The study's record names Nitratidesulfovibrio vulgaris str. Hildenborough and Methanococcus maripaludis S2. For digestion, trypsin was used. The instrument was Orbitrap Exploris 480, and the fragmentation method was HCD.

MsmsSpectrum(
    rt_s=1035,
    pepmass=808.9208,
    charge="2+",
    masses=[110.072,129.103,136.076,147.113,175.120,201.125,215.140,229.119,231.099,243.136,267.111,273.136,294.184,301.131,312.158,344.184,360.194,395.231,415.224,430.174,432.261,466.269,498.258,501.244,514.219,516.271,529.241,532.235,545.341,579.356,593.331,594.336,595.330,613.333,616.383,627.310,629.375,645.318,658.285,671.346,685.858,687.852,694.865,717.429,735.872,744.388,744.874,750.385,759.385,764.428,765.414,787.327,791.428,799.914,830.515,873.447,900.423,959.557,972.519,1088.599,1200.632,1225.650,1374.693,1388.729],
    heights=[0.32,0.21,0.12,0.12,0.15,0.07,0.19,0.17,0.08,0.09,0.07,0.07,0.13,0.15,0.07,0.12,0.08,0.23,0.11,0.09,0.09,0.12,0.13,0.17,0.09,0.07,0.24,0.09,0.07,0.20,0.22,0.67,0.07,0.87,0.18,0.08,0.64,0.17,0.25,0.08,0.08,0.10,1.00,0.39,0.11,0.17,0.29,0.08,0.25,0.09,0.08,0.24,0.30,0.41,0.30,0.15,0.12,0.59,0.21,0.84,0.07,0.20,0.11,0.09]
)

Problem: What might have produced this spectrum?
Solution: EISSDIVEDPRTGAK
Estimated probability: 0.90
Could also be: none found

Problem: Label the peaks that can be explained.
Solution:
129.10	y1-H2O
147.11	y1
201.13	y2-NH3
215.14	a2
243.14	b2
312.16	b3-H2O
415.22	internal SDIV
514.22	b5-H2O
532.24	b5
627.31	b6-H2O
629.38	y6
645.32	b6
687.85	y13²⁺
735.87	y14-NH3²⁺
744.39	b7
799.91	p-H2O²⁺
873.45	y8
972.52	y9
1200.63	y11
1374.69	y13

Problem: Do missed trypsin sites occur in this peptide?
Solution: 1, on the C-terminal side of R11.

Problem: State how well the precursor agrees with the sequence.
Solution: Referenced to the computed m/z of 808.9099, the error is +13.4 ppm.